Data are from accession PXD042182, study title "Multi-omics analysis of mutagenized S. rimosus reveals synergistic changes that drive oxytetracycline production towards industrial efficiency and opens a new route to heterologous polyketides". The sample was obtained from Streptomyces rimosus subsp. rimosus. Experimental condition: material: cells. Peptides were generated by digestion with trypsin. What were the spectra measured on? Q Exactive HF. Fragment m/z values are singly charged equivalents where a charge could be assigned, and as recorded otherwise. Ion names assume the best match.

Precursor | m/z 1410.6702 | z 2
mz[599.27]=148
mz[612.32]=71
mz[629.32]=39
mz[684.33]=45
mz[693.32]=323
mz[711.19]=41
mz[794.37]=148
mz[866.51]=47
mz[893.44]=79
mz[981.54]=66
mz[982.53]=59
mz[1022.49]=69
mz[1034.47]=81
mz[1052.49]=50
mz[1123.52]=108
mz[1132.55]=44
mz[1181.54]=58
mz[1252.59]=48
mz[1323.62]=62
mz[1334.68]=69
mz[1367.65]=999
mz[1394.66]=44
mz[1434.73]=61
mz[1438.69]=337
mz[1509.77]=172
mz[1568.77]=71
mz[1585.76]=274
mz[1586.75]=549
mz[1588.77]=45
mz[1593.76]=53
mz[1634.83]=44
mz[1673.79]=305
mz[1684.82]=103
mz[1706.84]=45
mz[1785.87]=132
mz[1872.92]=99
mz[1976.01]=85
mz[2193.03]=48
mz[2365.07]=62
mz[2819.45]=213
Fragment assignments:
629.32	b6
1034.47	b9
1132.55	y10
1568.77	y14-H2O
1586.75	y14
1673.79	y15
Possible sequences: {"SGLEEIFEEISPIEDFSGSMSLTFR": "low"}